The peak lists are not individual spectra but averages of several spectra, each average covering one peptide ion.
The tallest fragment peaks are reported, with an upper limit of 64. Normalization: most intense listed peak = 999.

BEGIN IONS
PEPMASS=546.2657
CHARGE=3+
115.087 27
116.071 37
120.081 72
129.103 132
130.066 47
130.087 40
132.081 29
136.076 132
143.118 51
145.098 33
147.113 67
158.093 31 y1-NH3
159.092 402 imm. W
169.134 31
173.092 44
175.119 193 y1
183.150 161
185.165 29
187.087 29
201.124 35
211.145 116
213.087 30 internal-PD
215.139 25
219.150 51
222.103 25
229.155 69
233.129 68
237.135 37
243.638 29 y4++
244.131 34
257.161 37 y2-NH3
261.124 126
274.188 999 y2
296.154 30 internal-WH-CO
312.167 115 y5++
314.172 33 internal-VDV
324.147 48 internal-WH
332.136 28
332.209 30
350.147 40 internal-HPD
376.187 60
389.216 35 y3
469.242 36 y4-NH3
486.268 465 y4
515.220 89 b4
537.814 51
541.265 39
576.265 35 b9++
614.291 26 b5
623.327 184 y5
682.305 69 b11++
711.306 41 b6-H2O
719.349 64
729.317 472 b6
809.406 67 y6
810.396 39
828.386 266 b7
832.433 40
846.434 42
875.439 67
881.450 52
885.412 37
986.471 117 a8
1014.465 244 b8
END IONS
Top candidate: ERNDVDVWHPDVR
Match confidence: 0.99
Mods: none | Molecular formula: C70H105N23O23 | Calculated monoisotopic mass: 1635.7754 Da | Intensity explained: 66%

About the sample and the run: Taxon: Escherichia coli. The technique used to fragment the peptides was HCD.